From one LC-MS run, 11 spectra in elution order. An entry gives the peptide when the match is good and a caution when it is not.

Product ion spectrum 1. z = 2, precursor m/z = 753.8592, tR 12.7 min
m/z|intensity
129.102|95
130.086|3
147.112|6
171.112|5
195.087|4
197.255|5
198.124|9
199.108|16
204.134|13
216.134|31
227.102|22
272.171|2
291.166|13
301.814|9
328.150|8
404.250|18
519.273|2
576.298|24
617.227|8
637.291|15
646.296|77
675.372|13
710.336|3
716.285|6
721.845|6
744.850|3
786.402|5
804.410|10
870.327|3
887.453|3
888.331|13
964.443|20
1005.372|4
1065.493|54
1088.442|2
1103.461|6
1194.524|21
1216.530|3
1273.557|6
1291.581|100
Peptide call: SKPETC[Carbamidomethyl]Q[Deamidated]VGDLSGK
Confidence in the match: very strong
Mass error: +0.4 ppm
Bonds covered: 13 of 13
Peak identities: {"y1": 147.112, "y2": 204.134, "y3": 291.166, "y4": 404.250, "y5": 519.273, "y6": 576.298, "y7": 675.372, "y8": 804.410, "y9": 964.443, "y10": 1065.493, "y11": 1194.524, "y12": 1291.581, "y12 2+": 646.296, "y13 2+": 710.336, "b2": 216.134, "b10": 1103.461, "b11": 1216.530, "y1-H2O": 129.102, "y1-NH3": 130.086, "y8-H2O": 786.402, "y12-H2O": 1273.557, "y12-H2O 2+": 637.291, "b2-H2O": 198.124, "b2-NH3": 199.108, "precursor-H2O 2+": 744.850, "internal PE": 227.102, "internal PET": 328.150, "internal PETC[Carbamidomethyl]Q[Deamidated]": 617.227}

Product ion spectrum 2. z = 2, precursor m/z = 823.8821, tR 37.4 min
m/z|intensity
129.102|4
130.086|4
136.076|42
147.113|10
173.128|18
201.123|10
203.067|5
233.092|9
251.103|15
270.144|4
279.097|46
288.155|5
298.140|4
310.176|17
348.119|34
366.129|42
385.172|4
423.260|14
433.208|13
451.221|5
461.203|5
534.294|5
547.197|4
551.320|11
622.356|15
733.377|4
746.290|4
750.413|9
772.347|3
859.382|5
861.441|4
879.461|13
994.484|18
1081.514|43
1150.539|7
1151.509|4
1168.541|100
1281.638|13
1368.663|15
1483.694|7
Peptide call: YDSLSSDEQAQLYK
Confidence in the match: very strong
Mass error: +1.5 ppm
Bonds covered: 13 of 13
Peak identities: {"y1": 147.113, "y2": 310.176, "y3": 423.260, "y4": 551.320, "y5": 622.356, "y6": 750.413, "y7": 879.461, "y8": 994.484, "y9": 1081.514, "y10": 1168.541, "y11": 1281.638, "y12": 1368.663, "y13": 1483.694, "b2": 279.097, "b3": 366.129, "y1-H2O": 129.102, "y1-NH3": 130.086, "y4-NH3": 534.294, "y7-H2O": 861.441, "y10-H2O": 1150.539, "b3-H2O": 348.119, "b4-H2O": 461.203, "a2": 251.103, "internal SL-CO": 173.128, "internal SL": 201.123, "internal DS": 203.067, "internal SLS-H2O": 270.144, "internal SLS": 288.155, "Imm-Y": 136.076}

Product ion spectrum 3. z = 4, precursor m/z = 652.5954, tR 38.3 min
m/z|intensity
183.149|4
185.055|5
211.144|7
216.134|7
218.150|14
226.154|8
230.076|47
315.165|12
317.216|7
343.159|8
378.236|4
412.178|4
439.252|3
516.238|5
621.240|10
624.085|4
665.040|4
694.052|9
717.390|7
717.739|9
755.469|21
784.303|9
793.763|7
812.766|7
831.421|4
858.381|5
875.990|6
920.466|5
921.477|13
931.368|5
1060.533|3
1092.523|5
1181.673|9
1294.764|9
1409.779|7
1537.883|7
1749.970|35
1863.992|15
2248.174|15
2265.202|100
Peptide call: DGGLDASKNPN[Deamidated]KDLGSGPKPLVEVAK
Confidence in the match: moderate
Not ruled out: DGGLDASKN[Deamidated]PNKDLGSGPKPLVEVAK (very weak)
The fragments leave the site open.
Peak identities under the best match: {"y2": 218.150, "y3": 317.216, "y7": 755.469, "y7 2+": 378.236, "y12": 1181.673, "y13": 1294.764, "y14": 1409.779, "y15": 1537.883, "y17": 1749.970, "y18": 1863.992, "y21 3+": 717.390, "y22": 2265.202, "b3": 230.076, "b4": 343.159, "b9": 858.381, "y22-NH3": 2248.174, "a4": 315.165, "internal PL-CO": 183.149, "internal PL": 211.144, "internal SK": 216.134, "internal PK": 226.154, "internal PLVE": 439.252}

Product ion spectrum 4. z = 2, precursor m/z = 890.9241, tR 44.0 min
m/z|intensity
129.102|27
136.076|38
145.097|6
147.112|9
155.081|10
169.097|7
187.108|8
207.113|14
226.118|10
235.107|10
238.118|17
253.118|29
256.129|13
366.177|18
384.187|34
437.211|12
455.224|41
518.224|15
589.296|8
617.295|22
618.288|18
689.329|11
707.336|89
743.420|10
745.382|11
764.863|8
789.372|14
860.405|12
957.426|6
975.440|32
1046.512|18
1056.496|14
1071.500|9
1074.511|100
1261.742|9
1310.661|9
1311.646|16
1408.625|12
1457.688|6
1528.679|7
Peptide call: VDDKPAYGEVPGTQAYA
Confidence in the match: strong
Mass error: +1.2 ppm
Bonds covered: 5 of 16
Peak identities: {"y2": 253.118, "y7": 707.336, "b7": 789.372, "b9": 975.440, "b10": 1074.511, "b14": 1457.688, "b15 2+": 764.863, "y2-H2O": 235.107, "y7-H2O": 689.329, "b9-H2O": 957.426, "b10-H2O": 1056.496, "a2": 187.108, "a10": 1046.512, "internal PG": 155.081, "internal PA": 169.097, "internal PGT-H2O": 238.118, "internal PGT": 256.129, "internal PGTQ": 384.187, "internal PGTQA": 455.224, "internal PAYGE": 518.224, "internal PAYGEV": 617.295, "internal PGTQAY": 618.288, "Imm-Y": 136.076}

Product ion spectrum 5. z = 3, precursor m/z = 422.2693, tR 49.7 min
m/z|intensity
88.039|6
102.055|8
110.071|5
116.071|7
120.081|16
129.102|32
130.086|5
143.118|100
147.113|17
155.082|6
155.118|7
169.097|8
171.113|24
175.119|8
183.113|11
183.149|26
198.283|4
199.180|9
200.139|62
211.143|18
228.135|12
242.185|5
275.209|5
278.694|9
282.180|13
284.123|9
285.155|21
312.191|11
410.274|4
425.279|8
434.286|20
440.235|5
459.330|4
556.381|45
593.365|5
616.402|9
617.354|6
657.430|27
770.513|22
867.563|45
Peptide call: GLNLPLTPALKK
Confidence in the match: very strong
Mass error: -4.3 ppm
Bonds covered: 9 of 11
Peak identities: {"y1": 147.113, "y2": 275.209, "y4": 459.330, "y5": 556.381, "y5 2+": 278.694, "y6": 657.430, "y7": 770.513, "y8": 867.563, "y8 2+": 434.286, "b2": 171.113, "b3": 285.155, "y1-H2O": 129.102, "y1-NH3": 130.086, "y8-H2O 2+": 425.279, "a2": 143.118, "internal PA": 169.097, "internal LP-CO": 183.149, "internal LN-CO": 200.139, "internal LP": 211.143, "internal LN": 228.135, "internal LK": 242.185, "internal PAL": 282.180, "internal PLT": 312.191, "internal PALK": 410.274, "internal PLTPAL": 593.365}

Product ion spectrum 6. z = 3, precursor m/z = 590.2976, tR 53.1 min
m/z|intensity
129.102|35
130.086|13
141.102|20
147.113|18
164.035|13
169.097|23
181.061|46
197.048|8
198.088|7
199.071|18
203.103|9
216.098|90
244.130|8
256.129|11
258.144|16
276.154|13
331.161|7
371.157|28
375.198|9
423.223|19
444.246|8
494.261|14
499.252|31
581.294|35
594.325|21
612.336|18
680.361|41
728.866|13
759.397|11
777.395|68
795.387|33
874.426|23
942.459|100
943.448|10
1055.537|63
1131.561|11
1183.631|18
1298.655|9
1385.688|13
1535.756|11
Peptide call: SQPASDKIFDVSAFEK
Confidence in the match: very strong
Mass error: +1.7 ppm
Bonds covered: 14 of 15
Peak identities: {"y1": 147.113, "y2": 276.154, "y3": 423.223, "y4": 494.261, "y5": 581.294, "y6": 680.361, "y7": 795.387, "y8": 942.459, "y9": 1055.537, "y10": 1183.631, "y11": 1298.655, "y12": 1385.688, "y13 2+": 728.866, "y14 2+": 777.395, "b2": 216.098, "y1-H2O": 129.102, "y1-NH3": 130.086, "y2-H2O": 258.144, "y14-H2O": 1535.756, "b2-H2O": 198.088, "b2-NH3": 199.071, "internal PA-CO": 141.102, "internal PA": 169.097, "internal DK": 244.130, "internal PAS": 256.129, "internal SDK": 331.161, "internal PASD": 371.157, "internal SDKI": 444.246, "internal PASDK": 499.252, "internal PASDKI": 612.336}

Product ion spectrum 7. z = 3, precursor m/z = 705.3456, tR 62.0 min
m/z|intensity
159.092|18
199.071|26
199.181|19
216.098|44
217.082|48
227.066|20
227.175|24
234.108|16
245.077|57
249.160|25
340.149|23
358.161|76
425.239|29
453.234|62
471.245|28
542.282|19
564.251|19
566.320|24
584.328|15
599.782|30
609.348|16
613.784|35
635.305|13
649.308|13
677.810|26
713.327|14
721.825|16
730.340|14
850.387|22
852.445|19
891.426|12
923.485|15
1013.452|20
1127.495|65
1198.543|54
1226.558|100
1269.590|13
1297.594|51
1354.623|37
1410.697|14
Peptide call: EDLLLAPADKDHWYGGVQS
Confidence in the match: strong
Mass error: +1.6 ppm
Bonds covered: 7 of 18
Peak identities: {"y2": 234.108, "y13 2+": 730.340, "b2": 245.077, "b3": 358.161, "b4": 471.245, "b5": 584.328, "b16 2+": 891.426, "y2-H2O": 216.098, "y13-NH3 2+": 721.825, "b2-H2O": 227.066, "b3-H2O": 340.149, "b4-H2O": 453.234, "b5-H2O": 566.320, "a2": 217.082, "Imm-W": 159.092}

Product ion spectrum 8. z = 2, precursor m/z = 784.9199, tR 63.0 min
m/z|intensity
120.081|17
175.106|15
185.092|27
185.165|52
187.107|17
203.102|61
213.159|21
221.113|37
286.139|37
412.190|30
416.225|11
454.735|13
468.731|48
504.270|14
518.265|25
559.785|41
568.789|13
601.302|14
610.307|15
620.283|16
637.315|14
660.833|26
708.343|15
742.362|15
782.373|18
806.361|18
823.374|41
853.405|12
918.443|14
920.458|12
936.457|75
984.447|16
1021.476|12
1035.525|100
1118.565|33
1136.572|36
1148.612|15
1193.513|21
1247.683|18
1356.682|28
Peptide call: VLPGPFTHADIVTTT
Confidence in the match: moderate
Peak identities: {"y2": 221.113, "y13": 1356.682, "b2": 213.159, "b10": 1035.525, "b10 2+": 518.265, "b11": 1148.612, "b12": 1247.683, "y2-H2O": 203.102, "b8-H2O 2+": 416.225, "a2": 185.165, "Imm-F": 120.081}

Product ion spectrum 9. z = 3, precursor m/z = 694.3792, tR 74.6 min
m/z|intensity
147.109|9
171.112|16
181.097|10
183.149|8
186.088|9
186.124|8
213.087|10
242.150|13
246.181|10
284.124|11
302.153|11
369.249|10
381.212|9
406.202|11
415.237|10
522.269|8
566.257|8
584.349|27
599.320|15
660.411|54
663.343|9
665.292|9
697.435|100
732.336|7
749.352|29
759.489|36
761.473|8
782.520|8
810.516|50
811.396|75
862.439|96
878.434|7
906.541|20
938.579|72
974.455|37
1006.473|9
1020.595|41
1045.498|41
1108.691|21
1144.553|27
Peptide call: IPIHETGNPTNFVGMLLVK at M+1
Confidence in the match: strong
Bonds covered: 6 of 18
Peak identities: {"y2": 246.181, "y6": 660.411, "y7": 759.489, "y8": 906.541, "y9": 1020.595, "b8": 862.439, "b10-NH3 2+": 522.269, "a2": 183.149, "internal GML": 302.153, "internal GMLL": 415.237}

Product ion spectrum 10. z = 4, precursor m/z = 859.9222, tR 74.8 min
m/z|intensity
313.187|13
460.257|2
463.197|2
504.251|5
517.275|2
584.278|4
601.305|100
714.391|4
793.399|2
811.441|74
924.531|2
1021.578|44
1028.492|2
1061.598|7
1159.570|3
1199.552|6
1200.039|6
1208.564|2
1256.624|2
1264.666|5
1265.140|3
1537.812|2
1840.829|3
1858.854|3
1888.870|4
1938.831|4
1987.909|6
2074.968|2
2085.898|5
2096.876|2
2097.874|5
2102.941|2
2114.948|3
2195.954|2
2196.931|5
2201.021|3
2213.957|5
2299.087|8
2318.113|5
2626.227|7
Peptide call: AIQFGFEES[Phospho]PAITHSTPHAAGSVPIPIPGSNAR
Confidence in the match: weak
Not ruled out: AIQFGFEESPAITHST[Phospho]PHAAGSVPIPIPGSNAR (very weak); AIQFGFEESPAITHS[Phospho]TPHAAGSVPIPIPGSNAR (very weak); AIQFGFEESPAITHSTPHAAGS[Phospho]VPIPIPGSNAR (very weak)
The fragments leave the site open.
Peak identities under the best match: {"y5": 504.251, "y6": 601.305, "y7": 714.391, "y8": 811.441, "y9": 924.531, "y10": 1021.578, "b3": 313.187, "b4": 460.257, "b5": 517.275, "b7": 793.399, "b23 2+": 1208.564, "b25": 2626.227, "y6-NH3": 584.278, "b20-H3PO4": 2074.968, "b23-H3PO4": 2318.113, "b23-H3PO4 2+": 1159.570, "b23-H2O 2+": 1199.552, "b23-NH3 2+": 1200.039}

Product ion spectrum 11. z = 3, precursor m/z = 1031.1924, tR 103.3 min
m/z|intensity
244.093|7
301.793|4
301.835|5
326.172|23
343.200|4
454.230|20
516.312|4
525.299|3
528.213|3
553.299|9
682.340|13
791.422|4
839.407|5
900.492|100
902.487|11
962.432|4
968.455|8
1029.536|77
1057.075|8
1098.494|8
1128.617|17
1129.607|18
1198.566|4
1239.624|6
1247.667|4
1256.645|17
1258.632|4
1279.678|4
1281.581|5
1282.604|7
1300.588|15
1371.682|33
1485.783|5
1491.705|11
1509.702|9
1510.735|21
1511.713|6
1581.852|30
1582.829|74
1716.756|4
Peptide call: GMLDFKFEETTPIPIDQVEPWTEIVR at M+1
Confidence in the match: strong
Bonds covered: 10 of 25
Peak identities: {"y4": 516.312, "y7": 900.492, "y8": 1029.536, "y9": 1128.617, "y10": 1256.645, "y11": 1371.682, "y13": 1581.852, "y13 2+": 791.422, "b7": 839.407, "b8": 968.455, "b10": 1198.566, "b13": 1509.702, "y10-NH3": 1239.624, "b11-H2O": 1281.581, "b13-H2O": 1491.705, "internal DQ": 244.093, "internal PID": 326.172, "internal PIDQ": 454.230, "internal PIDQV": 553.299, "internal PIDQVE": 682.340}

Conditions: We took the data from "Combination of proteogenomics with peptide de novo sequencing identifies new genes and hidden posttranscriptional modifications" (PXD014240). Sample from Sordaria macrospora. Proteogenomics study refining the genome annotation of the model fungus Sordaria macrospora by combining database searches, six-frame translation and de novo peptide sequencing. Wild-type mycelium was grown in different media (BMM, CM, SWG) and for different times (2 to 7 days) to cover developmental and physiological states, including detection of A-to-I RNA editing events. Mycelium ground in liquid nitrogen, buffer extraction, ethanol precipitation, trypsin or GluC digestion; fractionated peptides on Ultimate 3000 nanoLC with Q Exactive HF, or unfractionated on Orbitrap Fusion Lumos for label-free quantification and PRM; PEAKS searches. Sample conditions: strain: R19027 (wild type); genotype: wild type; genome: PRJNA391581; material: mycelium; time: 7 days; medium: BMM liquid medium; method: trypsin digestion, pH 8. Digestion enzyme: trypsin.